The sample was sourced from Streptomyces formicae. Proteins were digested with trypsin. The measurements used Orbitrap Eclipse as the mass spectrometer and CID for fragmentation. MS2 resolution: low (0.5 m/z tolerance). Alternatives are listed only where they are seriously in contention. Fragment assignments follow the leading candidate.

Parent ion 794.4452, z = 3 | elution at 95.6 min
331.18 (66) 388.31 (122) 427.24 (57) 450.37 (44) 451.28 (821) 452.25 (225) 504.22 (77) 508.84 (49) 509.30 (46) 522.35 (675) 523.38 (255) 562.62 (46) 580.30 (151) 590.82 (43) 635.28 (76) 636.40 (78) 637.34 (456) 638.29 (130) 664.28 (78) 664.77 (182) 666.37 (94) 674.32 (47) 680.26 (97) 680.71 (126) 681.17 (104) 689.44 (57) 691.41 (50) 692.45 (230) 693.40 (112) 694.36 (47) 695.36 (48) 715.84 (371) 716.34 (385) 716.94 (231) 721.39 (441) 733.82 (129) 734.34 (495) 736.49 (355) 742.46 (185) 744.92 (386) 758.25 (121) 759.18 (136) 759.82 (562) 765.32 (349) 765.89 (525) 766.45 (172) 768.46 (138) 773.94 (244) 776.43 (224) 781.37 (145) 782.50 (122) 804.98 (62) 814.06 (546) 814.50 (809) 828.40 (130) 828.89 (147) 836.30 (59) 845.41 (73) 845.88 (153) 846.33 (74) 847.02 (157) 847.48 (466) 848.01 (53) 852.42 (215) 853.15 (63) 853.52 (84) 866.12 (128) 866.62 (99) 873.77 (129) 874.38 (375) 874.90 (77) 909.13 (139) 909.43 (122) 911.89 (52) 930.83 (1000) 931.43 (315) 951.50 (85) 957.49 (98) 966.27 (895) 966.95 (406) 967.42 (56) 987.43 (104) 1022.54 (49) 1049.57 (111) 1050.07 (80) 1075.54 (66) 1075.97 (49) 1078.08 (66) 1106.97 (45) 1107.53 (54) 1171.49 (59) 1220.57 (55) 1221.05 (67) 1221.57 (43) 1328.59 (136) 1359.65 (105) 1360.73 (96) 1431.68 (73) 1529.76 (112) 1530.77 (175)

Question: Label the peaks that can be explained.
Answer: 451.28 y1, 452.25 y1 M+1, 522.35 y2, 523.38 y2 M+1, 635.28 y3, 680.71 b10²⁺, 692.45 y4, 693.40 y4 M+1, 716.34 b11²⁺, 765.89 b12²⁺, 768.46 y12²⁺, 828.40 b5-H2O, 845.88 b13²⁺, 846.33 b5, 852.42 y5, 874.38 b14²⁺, 930.83 b15²⁺, 951.50 y6, 966.27 b16²⁺, 1022.54 y7, 1359.65 b10, 1360.73 b10 M+1, 1529.76 b12

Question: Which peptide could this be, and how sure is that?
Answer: (tmtpro)-ALDELGIDDIAVC(cam)GLAK(tmtpro)
Certainty: 0.99
Other candidates: none

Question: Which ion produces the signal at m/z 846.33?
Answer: At m/z 846.33: b5, corresponding to the first 5 residues (ALDEL), charge 1+.